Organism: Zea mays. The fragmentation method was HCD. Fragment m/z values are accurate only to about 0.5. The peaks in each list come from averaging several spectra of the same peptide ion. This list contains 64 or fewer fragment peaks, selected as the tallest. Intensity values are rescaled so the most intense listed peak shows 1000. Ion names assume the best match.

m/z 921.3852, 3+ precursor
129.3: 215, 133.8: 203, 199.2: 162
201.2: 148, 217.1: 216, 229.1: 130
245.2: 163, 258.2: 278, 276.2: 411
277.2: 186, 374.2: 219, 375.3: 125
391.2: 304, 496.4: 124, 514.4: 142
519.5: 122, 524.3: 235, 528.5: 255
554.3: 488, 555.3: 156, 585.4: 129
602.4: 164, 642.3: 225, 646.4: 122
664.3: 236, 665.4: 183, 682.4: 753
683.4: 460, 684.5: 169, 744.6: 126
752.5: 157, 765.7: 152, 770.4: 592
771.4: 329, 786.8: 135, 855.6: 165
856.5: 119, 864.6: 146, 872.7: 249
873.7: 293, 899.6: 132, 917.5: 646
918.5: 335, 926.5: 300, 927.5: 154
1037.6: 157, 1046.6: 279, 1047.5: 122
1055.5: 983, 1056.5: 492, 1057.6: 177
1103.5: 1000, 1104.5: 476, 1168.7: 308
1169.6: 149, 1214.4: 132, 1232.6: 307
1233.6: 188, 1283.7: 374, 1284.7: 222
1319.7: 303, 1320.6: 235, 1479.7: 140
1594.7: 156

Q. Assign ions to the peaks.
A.
201.2 → b2
258.2 → y2-H2O
276.2 → y2
374.2 → y3-NH3
391.2 → y3
496.4 → a5
524.3 → b5
528.5 → b10²⁺
554.3 → y4
555.3 → y4 13C
642.3 → b12²⁺
664.3 → b7-H2O
682.4 → b7
752.5 → y6-H2O
770.4 → y6
771.4 → y6 13C
917.5 → y7
918.5 → y7 13C
926.5 → b9
927.5 → b9 13C
1037.6 → b10-H2O
1046.6 → y8
1047.5 → y8 13C
1055.5 → b10
1056.5 → b10 13C
1103.5 → y9
1104.5 → y9 13C
1168.7 → b11
1169.6 → b11 13C
1232.6 → y10
1233.6 → y10 13C
1283.7 → b12
1284.7 → b12 13C
1319.7 → y11
1320.6 → y11 13C
1479.7 → y12
1594.7 → y13

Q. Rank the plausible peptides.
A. AESVHGTPFEIDC[Carbamidomethyl]SEGEFSEYDEK (secure, 99%)

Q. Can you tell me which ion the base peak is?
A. Peak at m/z 1103.5, assigned y9: the last 9 residues (GEFSEYDEK), charge 1+.